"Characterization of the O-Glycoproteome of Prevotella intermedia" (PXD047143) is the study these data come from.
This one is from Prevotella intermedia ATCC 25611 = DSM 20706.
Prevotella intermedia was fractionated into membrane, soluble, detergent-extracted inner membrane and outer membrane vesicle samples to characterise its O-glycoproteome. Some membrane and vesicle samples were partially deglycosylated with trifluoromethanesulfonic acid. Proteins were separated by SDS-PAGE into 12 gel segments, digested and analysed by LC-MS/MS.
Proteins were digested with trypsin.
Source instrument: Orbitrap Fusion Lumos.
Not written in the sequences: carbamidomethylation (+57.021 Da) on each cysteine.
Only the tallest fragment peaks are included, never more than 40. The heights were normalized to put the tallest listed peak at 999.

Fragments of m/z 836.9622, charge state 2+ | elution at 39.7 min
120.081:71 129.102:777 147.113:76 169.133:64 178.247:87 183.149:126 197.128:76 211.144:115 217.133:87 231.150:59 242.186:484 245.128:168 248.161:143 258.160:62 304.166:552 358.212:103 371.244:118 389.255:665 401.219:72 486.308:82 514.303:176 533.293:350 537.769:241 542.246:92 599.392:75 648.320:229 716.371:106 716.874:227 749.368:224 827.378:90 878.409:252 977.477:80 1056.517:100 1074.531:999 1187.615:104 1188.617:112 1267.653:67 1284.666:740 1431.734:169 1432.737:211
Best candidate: IKFPLPVETN[+0.9840]GEVTK [99%]
Mods: deamidation on N10
Monoisotopic mass: 1671.9083 Da
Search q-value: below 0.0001
Measured neutral mass: 1671.910 Da
Order not shown by the fragments: I1-K2, G11-V13
Assigned peaks: 120.081 Imm-F; 129.102 y1-H2O; 147.113 y1; 169.133 internal PV-CO; 183.149 internal PL-CO; 197.128 internal PV; 211.144 internal PL; 217.133 internal FP-CO; 242.186 b2; 245.128 internal FP; 248.161 y2; 358.212 internal FPL; 371.244 b3-H2O; 389.255 b3; 486.308 b4; 533.293 y5; 537.769 y10++; 542.246 internal PVETN[+0.9840]; 599.392 b5; 648.320 y6; 716.371 y13++; 749.368 y7; 878.409 y8; 977.477 y9; 1056.517 y10-H2O; 1074.531 y10; 1187.615 y11; 1188.617 y11 13C; 1284.666 y12; 1431.734 y13; 1432.737 y13 13C